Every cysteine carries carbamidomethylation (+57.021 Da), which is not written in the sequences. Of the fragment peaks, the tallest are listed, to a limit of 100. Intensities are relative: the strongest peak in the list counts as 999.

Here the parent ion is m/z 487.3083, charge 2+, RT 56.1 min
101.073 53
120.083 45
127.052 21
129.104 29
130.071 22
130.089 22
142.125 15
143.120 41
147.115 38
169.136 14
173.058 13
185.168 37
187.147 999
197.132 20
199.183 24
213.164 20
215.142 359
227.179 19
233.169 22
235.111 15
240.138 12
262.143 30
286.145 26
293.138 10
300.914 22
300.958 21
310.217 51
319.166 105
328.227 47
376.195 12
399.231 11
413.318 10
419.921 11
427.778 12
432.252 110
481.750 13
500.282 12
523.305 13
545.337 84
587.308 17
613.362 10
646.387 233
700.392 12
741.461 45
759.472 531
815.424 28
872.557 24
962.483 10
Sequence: TLLTLLGDK (firm)
Formula: C44H80N10O14; Calculated mass: 972.5855 Da; Intensity explained: 85%; Bond coverage: 8 of 8; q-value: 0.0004; Neutral mass: 972.602 Da; Stretches of unproven order: none
Explained peaks:
187.147 → a2
759.472 → y7
215.142 → b2
646.387 → y6
432.252 → y4
319.166 → y3
545.337 → y5
310.217 → b3-18
328.227 → b3
741.461 → y7-18
147.115 → y1
262.143 → y2
129.104 → y1-18
286.145 → internal-LGD
199.183 → internal-LL-28
872.557 → y8
130.089 → y1-17
197.132 → b2-18
227.179 → internal-LL
173.058 → internal-GD
427.778 → y8-18^2
399.231 → internal-LLGD

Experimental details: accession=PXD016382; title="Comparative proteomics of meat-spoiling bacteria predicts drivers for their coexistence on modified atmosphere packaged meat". The digest was prepared with trypsin. Instrument: Q Exactive HF-X, HCD.